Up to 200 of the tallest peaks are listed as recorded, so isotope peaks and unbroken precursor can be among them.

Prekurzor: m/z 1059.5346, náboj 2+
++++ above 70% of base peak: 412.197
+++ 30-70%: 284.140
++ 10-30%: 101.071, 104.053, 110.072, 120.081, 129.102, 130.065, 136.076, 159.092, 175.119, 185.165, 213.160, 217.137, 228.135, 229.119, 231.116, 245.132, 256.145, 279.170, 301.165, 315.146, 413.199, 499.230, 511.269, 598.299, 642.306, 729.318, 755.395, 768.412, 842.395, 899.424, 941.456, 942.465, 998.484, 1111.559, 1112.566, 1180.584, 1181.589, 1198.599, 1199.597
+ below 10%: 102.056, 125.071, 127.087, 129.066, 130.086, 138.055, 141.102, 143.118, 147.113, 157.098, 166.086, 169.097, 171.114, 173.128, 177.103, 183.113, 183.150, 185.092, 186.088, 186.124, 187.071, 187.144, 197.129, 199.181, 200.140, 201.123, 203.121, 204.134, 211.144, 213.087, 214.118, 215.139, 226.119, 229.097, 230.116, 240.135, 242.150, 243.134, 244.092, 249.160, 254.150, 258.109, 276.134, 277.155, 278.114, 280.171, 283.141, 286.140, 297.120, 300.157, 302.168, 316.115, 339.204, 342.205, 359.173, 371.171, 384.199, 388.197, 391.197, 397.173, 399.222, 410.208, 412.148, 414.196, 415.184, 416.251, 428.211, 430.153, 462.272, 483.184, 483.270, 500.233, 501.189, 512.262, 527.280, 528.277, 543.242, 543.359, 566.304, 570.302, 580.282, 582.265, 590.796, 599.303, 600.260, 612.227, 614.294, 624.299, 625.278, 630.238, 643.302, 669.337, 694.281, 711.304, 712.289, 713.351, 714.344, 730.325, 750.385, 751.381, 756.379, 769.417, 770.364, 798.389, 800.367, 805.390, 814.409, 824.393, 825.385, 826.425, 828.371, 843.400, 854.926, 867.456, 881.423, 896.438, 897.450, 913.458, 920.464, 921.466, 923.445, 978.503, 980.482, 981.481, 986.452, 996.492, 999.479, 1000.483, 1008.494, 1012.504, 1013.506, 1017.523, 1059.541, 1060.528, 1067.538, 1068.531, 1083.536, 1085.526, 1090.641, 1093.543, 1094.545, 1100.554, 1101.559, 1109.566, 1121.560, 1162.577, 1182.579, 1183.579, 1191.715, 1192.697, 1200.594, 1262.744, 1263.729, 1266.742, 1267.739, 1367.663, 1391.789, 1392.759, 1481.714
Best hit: IVEGQDAEVGLSPWQVMLF
Reliability: almost certain
Elemental formula: C97H148N22O29S | Theoretical neutral mass: 2117.0503 Da | Intensity explained: 41% | Bonds covered: 15 of 18 | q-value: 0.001 | Measured neutral mass: 2117.055 Da
Annotation:
101.071	imm. Q
102.056	imm. E
104.053	imm. M
120.081	imm. F
159.092	imm. W
166.086	y1+
185.165	a2+
213.160	b2+
279.170	y2+
280.171	y2+ isotope
286.140	int VEG
300.157	int AEV
316.115	int DAE
342.205	b3+
359.173	int QVM
371.171	int SPW
399.222	b4+
410.208	y3+
412.197	int PWQ
413.199	int PWQ isotope
414.196	int VEGQ
415.184	int DAEV
499.230	int SPWQ
500.233	int SPWQ isotope
511.269	int PWQV
527.280	b5+
624.299	b6-H2O+
625.278	b6-NH3+
642.306	b6+
713.351	b7+
755.395	int PWQVML
824.393	b8-H2O+
842.395	b8+
843.400	b8+ isotope
913.458	a9+
920.464	y7+
921.466	y7+ isotope
923.445	b9-H2O+
941.456	b9+
942.465	b9+ isotope
980.482	b10-H2O+
981.481	b10-H2O+ isotope
998.484	b10+
999.479	b10+ isotope
1000.483	b10+ 2nd isotope
1093.543	b11-H2O+
1094.545	b11-NH3+
1111.559	b11+
1112.566	b11+ isotope
1180.584	b12-H2O+
1181.589	b12-H2O+ isotope
1198.599	b12+
1199.597	b12+ isotope
1200.594	b12+ 2nd isotope
1481.714	b14+

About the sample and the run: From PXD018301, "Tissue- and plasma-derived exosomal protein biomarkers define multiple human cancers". Organisms in this study: Homo sapiens and Mus musculus. Conditions of this sample: strain: 4T1 (breast cancer cell line); material: exosomes from cell culture supernatant; extract: sequential ultracentrifugation, tryptic digest. Protease used: trypsin. The fragmentation method was HCD.